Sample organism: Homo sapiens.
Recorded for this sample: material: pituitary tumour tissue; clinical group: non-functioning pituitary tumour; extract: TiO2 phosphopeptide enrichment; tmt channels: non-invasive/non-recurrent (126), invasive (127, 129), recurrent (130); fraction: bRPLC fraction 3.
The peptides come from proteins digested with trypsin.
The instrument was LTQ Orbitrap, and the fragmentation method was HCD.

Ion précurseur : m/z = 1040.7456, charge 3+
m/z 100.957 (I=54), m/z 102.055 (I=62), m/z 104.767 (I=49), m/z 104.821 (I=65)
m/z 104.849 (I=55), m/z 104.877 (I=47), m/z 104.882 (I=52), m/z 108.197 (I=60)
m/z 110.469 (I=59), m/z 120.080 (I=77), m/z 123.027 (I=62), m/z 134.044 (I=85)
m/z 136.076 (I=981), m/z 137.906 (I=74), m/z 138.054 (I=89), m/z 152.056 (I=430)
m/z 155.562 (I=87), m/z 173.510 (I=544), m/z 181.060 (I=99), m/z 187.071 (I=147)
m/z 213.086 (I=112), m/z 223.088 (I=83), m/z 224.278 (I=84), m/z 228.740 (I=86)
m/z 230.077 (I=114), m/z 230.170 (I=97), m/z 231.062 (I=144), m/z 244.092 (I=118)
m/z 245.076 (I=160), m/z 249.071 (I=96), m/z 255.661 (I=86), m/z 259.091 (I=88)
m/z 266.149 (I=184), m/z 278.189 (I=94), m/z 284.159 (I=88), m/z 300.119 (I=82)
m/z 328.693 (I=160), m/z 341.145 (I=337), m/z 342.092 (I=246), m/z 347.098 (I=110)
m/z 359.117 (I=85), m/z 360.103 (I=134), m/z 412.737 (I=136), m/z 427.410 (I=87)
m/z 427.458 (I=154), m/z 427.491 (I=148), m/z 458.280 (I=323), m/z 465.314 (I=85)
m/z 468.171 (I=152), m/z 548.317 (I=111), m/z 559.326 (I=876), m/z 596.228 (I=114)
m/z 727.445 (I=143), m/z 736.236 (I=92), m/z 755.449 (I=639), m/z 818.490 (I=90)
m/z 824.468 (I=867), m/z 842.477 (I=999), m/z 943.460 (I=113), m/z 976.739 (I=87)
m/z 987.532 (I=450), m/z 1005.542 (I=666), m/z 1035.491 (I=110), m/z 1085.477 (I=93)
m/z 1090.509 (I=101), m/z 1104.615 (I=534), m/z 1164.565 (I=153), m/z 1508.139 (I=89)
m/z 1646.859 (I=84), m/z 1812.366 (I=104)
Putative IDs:
* [TMT6plex]-VETPVSYVGEDDEEDDDFNENDEDD - fairly high
Formula: C125[13C]4H183N28[15N]O61; Monoisotopic mass: 3119.2214 Da; Mass error: -2.1 ppm; Share of listed intensity explained: 59%; Source protein: Transcription factor Dp-1 (TFDP1, Q14186); Residues: 386-410; Organism: Homo sapiens
What each peak is: 102.055: immonium E, 120.080: immonium F, 134.044: y1, 136.076: immonium Y, 187.071: int(GE), 230.077: int(ND), 230.170: cleaved tag, 231.062: y2-18, 244.092: int(NE), 245.076: int(ED), 249.071: y2, 259.091: int(EE), 266.149: int(PVS-18), 284.159: int(PVS), 359.117: int(END), 360.103: y3-18, 458.280: b2, 559.326: b3, 755.449: b5, 824.468: b6-18, 842.477: b6, 987.532: b7-18, 1005.542: b7, 1104.615: b8